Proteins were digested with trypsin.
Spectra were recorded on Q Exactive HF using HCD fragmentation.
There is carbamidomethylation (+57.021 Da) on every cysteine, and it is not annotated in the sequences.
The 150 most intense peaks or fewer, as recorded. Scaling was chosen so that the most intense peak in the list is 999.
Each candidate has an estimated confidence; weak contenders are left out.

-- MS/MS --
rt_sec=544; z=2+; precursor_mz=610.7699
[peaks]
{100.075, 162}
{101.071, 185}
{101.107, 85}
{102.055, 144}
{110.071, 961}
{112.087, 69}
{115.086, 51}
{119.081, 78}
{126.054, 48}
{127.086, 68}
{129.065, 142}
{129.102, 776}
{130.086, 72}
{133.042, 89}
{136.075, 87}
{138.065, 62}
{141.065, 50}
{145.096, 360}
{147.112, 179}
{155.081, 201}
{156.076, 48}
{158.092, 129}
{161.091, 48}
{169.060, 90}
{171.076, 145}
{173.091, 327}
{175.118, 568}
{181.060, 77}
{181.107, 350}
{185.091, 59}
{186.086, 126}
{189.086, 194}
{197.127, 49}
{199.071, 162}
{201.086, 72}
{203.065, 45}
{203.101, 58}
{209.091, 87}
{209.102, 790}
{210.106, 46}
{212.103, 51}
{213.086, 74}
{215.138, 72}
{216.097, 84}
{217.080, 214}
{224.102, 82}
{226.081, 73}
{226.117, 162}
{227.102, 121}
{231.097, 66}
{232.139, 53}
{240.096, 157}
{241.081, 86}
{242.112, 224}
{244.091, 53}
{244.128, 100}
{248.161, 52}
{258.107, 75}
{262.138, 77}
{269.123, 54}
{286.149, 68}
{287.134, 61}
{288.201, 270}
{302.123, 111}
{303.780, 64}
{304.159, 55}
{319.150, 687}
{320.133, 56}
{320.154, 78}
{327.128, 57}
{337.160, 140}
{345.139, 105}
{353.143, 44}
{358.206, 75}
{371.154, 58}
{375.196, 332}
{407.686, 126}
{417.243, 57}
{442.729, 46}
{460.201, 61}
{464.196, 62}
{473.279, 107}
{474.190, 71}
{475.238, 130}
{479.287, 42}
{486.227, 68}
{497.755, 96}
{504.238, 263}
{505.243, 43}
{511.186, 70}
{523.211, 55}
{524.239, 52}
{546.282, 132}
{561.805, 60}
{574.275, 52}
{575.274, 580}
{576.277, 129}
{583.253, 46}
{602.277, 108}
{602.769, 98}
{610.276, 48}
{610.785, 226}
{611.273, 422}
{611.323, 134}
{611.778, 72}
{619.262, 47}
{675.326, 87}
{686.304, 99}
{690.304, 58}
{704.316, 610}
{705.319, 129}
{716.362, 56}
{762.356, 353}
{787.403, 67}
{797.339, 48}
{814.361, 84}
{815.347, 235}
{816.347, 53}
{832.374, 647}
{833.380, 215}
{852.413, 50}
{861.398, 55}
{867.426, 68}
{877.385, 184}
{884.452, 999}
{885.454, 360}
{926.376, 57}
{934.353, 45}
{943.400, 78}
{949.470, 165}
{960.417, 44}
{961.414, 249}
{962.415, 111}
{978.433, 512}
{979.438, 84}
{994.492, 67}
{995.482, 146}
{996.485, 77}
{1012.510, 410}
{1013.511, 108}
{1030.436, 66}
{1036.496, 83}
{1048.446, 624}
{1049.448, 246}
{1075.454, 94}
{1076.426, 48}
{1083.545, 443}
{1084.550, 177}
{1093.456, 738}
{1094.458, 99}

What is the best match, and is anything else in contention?
  ATSEQEAEAER (99%)

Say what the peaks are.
{"101.07": "imm(Q)", "102.06": "imm(E)", "112.09": "imm(R-17)", "145.10": "a2", "155.08": "b2-18", "158.09": "y1-17", "173.09": "b2", "175.12": "y1", "242.11": "b3-18", "286.15": "y2-18", "287.13": "y2-17", "304.16": "y2", "327.13": "internal SEQ-18", "345.14": "internal SEQ", "371.15": "b4-18", "375.20": "y3", "407.69": "y7-18^2", "486.23": "y4-18", "504.24": "y4", "505.24": "y4 isotope", "575.27": "y5", "576.28": "y5 isotope", "686.30": "y6-18", "704.32": "y6", "705.32": "y6 isotope", "814.36": "y7-18", "815.35": "y7-17", "816.35": "y7-17 isotope", "832.37": "y7", "833.38": "y7 isotope", "943.40": "y8-18", "961.41": "y8", "962.42": "y8 isotope", "1030.44": "y9-18", "1048.45": "y9", "1049.45": "y9 isotope"}